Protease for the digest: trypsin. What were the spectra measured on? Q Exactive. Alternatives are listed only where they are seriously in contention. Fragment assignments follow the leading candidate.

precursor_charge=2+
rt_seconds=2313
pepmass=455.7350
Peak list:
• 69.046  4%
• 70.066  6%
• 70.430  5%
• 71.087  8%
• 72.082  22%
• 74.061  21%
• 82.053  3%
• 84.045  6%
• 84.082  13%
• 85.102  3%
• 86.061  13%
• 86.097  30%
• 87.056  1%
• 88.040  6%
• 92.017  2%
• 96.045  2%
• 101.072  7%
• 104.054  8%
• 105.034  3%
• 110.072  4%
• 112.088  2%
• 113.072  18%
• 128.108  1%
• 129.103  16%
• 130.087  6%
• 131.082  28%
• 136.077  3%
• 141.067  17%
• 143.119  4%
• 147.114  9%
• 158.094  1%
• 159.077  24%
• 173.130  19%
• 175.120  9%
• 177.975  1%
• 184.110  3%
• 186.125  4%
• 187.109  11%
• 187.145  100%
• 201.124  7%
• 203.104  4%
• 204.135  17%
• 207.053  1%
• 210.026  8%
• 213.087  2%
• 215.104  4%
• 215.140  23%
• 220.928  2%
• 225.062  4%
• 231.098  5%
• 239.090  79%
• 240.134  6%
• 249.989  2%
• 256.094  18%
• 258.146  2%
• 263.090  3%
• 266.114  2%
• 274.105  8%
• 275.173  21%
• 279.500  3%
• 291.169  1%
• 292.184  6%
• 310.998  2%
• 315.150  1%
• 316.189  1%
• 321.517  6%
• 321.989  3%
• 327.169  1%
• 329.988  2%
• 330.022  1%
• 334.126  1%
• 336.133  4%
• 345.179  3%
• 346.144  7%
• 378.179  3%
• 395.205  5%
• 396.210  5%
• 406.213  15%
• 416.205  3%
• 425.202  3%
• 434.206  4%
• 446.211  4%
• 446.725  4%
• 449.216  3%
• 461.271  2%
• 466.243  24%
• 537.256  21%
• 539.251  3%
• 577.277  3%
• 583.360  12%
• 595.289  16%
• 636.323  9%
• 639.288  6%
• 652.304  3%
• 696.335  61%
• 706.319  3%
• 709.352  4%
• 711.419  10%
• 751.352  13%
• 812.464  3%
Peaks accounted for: 175.120 y1 +R, 395.205 y3 +GY, 466.243 y4 +A, 595.289 y5 +E, 696.335 y6 +T, 215.140 b2 +TL, 316.189 b3 +T, 158.094 y1-NH3, 378.179 y3-NH3, 449.216 y4-NH3, 577.277 y5-H2O, 396.210 y7-H2O^2+, 74.061 a1, 187.145 a2, 84.045 immonium E-H2O, 86.097 immonium L/I, 112.088 immonium R-NH3, 136.077 immonium Y
First choice: TLTEAGYR
Confidence: secure, 99%
Chemical formula: C39H63N11O14 | Theoretical neutral mass: 909.4556 Da | Precursor mass error: -0.2 ppm | Intensity explained: 33% | Backbone bonds with an ion: 5 of 7 | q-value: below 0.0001 | Measured neutral mass: 909.455 Da | Residues the ladder does not order: T1-L2, G6-Y7
Probable co-eluting peptide: GTDVMMAGK, 2+, precursor 455.21. Ions: 147.114 y1, 159.077 b2, 204.135 y2, 274.105 b3, 275.173 y3, 406.213 y4, 537.256 y5, 636.323 y6, 751.352 y7